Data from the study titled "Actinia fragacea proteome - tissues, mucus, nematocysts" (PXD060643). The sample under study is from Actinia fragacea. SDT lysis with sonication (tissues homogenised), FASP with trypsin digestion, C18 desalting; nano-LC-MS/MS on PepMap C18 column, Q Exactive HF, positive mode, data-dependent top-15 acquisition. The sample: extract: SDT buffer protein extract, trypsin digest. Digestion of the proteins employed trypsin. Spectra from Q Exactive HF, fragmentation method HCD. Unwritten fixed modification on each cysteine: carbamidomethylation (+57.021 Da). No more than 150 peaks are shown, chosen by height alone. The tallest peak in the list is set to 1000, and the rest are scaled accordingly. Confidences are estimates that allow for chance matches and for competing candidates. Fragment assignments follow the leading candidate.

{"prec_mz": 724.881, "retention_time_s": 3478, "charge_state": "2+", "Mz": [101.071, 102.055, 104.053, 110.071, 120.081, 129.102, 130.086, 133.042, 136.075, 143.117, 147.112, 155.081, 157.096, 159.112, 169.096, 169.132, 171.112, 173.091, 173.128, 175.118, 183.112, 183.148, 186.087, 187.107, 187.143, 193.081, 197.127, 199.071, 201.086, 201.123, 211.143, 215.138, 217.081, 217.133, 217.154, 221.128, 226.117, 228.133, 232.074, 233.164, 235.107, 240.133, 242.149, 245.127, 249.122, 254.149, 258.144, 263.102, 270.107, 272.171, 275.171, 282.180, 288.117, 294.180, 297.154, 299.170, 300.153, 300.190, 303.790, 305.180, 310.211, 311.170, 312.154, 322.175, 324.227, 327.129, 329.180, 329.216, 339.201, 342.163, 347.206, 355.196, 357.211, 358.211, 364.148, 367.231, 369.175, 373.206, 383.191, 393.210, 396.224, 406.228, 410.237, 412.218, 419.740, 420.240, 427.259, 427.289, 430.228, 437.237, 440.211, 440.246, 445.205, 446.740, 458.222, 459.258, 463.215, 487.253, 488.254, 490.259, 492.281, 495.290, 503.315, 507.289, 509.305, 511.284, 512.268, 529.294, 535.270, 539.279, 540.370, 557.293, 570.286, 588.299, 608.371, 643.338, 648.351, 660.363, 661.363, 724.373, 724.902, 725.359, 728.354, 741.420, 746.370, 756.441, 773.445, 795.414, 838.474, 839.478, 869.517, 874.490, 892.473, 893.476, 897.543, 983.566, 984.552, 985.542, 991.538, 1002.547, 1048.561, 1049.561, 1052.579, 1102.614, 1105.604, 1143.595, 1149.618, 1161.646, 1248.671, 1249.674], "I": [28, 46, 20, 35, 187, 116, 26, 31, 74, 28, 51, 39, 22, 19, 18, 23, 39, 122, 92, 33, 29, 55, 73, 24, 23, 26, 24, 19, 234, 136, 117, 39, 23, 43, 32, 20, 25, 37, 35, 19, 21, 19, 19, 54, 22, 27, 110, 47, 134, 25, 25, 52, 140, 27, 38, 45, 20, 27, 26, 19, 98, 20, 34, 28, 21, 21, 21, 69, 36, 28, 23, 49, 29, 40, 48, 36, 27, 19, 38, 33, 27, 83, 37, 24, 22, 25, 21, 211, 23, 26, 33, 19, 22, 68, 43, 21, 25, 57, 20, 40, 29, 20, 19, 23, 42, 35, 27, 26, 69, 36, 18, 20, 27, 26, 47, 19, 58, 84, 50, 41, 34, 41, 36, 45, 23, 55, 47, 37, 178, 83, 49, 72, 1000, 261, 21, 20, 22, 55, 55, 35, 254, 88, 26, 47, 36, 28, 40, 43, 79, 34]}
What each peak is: 147.11 y1; 305.18 y3; 406.23 y4; 535.27 y5; 648.35 y6; 795.41 y7; 892.47 y8; 446.74 y8^2+; 991.54 y9; 1048.56 y10; 1161.65 y11; 1248.67 y12; 201.09 b2; 288.12 b3; 458.22 b5; 557.29 b6; 129.10 y1-H2O; 130.09 y1-NH3; 201.12 y2-NH3; 270.11 b3-H2O; 383.19 b4-H2O; 440.21 b5-H2O; 539.28 b6-H2O; 173.09 a2; 430.23 a5; 529.29 a6; 143.12 internal LG-CO; 157.10 internal GV; 169.13 internal VP-CO; 171.11 internal LG; 197.13 internal VP; 199.07 internal ES-H2O; 217.08 internal ES; 217.13 internal PF-CO; 240.13 internal SLG-H2O; 245.13 internal PF; 254.15 internal GVP; 258.14 internal SLG; 357.21 internal SLGV; 358.21 internal PFL; 367.23 internal LGVP; 487.25 internal PFLE; 588.30 internal PFLET; 102.06 imm. E; 120.08 imm. F; 488.25 internal PFLE isotope; 893.48 y8 isotope; 1049.56 y10 isotope; 1249.67 y12 isotope
Rank 1: AESLGVPFLETSAK (0.99)
Molecular formula: C65H105N15O22
Calculated mass: 1447.7559 Da
Backbone bonds with an ion: 11 of 13
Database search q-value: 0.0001
Source protein: Ras-related protein Rab-1A (LOC116302738, A0A6P8ILU8)
Observed mass: 1447.747 Da
Cleavage: one end was not made by the enzyme
Residues the ladder does not order: A1-E2, S12-A13